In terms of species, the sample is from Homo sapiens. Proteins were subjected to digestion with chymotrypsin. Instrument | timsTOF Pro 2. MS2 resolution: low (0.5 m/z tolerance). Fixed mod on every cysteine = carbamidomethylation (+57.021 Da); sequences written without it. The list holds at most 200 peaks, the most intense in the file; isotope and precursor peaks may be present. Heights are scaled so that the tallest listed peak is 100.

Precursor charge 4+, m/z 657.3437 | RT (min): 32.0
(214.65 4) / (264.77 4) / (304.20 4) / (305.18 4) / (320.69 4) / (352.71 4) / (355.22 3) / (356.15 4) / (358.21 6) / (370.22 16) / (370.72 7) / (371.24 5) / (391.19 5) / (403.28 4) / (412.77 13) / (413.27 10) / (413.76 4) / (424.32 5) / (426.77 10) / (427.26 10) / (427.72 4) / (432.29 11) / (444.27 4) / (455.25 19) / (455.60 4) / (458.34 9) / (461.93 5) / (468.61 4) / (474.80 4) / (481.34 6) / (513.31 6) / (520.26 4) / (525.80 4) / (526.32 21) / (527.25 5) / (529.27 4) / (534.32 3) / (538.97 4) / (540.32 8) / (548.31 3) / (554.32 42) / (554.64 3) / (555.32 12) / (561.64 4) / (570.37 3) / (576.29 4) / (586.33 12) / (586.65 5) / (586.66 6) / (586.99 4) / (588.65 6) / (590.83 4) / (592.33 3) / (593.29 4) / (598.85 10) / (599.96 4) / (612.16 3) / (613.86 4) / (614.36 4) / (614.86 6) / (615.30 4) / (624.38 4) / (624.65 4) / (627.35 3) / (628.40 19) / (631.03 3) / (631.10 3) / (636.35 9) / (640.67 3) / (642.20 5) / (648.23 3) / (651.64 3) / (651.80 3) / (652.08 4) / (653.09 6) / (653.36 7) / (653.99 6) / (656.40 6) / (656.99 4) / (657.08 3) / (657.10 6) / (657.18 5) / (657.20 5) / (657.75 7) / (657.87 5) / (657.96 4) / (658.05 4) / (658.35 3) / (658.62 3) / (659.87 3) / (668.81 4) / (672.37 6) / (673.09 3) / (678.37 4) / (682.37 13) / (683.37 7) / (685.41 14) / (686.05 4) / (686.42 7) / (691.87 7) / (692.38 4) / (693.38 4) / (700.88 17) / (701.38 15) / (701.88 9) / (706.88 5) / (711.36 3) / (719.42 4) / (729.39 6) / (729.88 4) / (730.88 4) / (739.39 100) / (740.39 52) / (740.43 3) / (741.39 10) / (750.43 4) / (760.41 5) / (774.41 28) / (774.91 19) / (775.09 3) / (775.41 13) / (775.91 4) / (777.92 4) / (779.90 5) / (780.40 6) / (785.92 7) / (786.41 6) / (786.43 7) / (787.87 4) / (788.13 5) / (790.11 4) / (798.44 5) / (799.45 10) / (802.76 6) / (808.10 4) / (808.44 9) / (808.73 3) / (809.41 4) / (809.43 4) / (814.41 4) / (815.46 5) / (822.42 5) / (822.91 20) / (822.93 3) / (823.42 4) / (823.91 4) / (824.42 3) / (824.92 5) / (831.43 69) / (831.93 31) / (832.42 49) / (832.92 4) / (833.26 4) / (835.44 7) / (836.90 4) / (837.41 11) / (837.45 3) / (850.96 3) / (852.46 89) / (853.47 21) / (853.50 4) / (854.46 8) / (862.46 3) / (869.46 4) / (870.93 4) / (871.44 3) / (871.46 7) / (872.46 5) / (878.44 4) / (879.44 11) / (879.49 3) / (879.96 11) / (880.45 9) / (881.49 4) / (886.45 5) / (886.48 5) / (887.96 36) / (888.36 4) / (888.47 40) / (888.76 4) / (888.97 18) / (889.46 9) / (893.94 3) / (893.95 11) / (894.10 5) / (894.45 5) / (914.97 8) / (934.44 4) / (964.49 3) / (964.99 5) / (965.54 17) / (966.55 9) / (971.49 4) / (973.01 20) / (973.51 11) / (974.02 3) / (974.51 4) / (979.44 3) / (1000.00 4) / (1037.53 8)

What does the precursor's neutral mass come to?
2625.346 Da, which is the difference m/z − 1.00728 multiplied by 4.

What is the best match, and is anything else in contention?
KGDGPVQGIINFEQKESNGPVKVW
P(correct): 99%

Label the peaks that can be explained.
m/z 304.20: y2 +VW
m/z 432.29: y3 +K
m/z 628.40: y5 +PV
m/z 685.41: y6 +G
m/z 799.45: y7 +N
m/z 886.48: y8 +S
m/z 636.35: y11++ +QKE
m/z 700.88: y12++ +E
m/z 774.41: y13++ +F
m/z 831.43: y14++ +N
m/z 887.96: y15++ +I
m/z 973.01: y17++ +GI
m/z 1037.53: y18++ +Q
m/z 358.21: b4
m/z 455.25: b5 +P
m/z 554.32: b6 +V
m/z 682.37: b7 +Q
m/z 739.39: b8 +G
m/z 370.22: b8++
m/z 852.46: b9 +I
m/z 426.77: b9++
m/z 965.54: b10 +I
m/z 526.32: a6
m/z 683.37: b7 iso1
m/z 740.39: b8 iso1
m/z 853.47: b9 iso1
m/z 966.55: b10 iso1

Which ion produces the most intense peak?
What appears at m/z 739.39 is b8, namely the first 8 residues (KGDGPVQG), charge 1+.

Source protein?
Superoxide dismutase [Cu-Zn] (SOD1, P00441), residues 10 to 33.

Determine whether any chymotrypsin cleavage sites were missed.
1, C-terminal to F12.